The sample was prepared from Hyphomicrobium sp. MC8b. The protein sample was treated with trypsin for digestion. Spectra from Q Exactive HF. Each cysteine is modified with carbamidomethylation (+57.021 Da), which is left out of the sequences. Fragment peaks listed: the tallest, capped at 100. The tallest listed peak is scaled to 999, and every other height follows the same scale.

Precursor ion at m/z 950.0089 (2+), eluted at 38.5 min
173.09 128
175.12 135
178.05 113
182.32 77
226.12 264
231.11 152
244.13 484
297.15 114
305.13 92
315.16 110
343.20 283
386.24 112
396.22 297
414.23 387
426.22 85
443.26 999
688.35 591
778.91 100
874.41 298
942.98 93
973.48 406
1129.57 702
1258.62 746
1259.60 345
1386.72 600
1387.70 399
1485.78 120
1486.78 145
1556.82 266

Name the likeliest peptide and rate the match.
TAAVAVKEGVVADYVHNR - 99%

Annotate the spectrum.
- 173.09: b2
- 175.12: y1
- 226.12: b3-H2O
- 244.13: b3
- 297.15: int KEG-H2O
- 315.16: int KEG
- 343.20: b4
- 396.22: b5-H2O
- 414.23: b5
- 426.22: y3
- 688.35: y5
- 778.91: y14++
- 874.41: y7
- 973.48: y8
- 1129.57: y10
- 1258.62: y11
- 1386.72: y12
- 1485.78: y13
- 1486.78: y13 M+1
- 1556.82: y14

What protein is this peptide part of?
Elongation factor Ts (tsf, A0A1I7NFY4, Hyphomicrobium facile), residues 142 to 159.